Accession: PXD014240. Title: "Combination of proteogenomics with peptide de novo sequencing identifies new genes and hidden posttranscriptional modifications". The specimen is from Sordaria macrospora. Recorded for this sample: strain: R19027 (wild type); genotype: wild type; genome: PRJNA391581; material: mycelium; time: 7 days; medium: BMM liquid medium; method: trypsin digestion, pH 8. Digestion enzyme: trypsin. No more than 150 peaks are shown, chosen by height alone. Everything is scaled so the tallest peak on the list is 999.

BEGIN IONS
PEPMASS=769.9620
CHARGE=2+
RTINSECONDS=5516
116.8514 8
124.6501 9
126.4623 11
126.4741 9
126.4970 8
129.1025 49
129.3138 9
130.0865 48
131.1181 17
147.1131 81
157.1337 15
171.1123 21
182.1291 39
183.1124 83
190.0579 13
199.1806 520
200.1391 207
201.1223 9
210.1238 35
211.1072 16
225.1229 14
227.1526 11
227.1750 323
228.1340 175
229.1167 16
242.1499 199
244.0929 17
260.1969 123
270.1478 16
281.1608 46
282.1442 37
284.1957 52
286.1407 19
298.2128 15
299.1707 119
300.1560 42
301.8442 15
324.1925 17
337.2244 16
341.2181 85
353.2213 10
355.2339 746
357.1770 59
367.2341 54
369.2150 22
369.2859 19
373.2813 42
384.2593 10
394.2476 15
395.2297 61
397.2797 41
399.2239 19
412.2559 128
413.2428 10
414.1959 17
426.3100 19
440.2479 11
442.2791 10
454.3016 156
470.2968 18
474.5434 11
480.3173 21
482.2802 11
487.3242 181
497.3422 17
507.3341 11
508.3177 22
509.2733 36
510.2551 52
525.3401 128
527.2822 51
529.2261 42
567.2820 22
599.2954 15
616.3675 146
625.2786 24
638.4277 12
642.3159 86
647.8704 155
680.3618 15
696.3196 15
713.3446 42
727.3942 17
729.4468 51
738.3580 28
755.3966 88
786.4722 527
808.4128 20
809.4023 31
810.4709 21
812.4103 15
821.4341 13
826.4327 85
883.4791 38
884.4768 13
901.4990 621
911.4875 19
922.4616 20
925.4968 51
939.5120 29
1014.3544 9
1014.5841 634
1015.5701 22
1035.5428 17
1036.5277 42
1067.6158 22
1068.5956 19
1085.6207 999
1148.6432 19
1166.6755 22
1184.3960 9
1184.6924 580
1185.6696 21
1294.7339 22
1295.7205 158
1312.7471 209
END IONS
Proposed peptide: IIQVALDGLENILK - confident
Mods: none
Formula: C70H123N17O21
Error: +1.0 ppm
Intensity explained: 82%
Bonds covered: 12 of 13
Residues whose order the peaks leave open: none
Peaks accounted for:
147.1131 → y1
260.1969 → y2
373.2813 → y3
487.3242 → y4
616.3675 → y5
729.4468 → y6
786.4722 → y7
901.4990 → y8
1014.5841 → y9
1085.6207 → y10
1184.6924 → y11
1312.7471 → y12
227.1750 → b2
355.2339 → b3
454.3016 → b4
525.3401 → b5
638.4277 → b6
810.4709 → b8
129.1025 → y1-H2O
130.0865 → y1-NH3
470.2968 → y4-NH3
1067.6158 → y10-H2O
1068.5956 → y10-NH3
1166.6755 → y11-H2O
1294.7339 → y12-H2O
1295.7205 → y12-NH3
647.8704 → y12-H2O 2+
337.2244 → b3-H2O
507.3341 → b5-H2O
508.3177 → b5-NH3
199.1806 → a2
426.3100 → a4
497.3422 → a5
171.1123 → internal VA
200.1391 → internal QV-CO
201.1223 → internal LD-CO
228.1340 → internal QV
229.1167 → internal LD
242.1499 → internal IQ
244.0929 → internal EN
284.1957 → internal VAL
286.1407 → internal LDG
299.1707 → internal QVA
300.1560 → internal ALD
341.2181 → internal IQV
357.1770 → internal LEN
399.2239 → internal VALD
412.2559 → internal IQVA
414.1959 → internal GLEN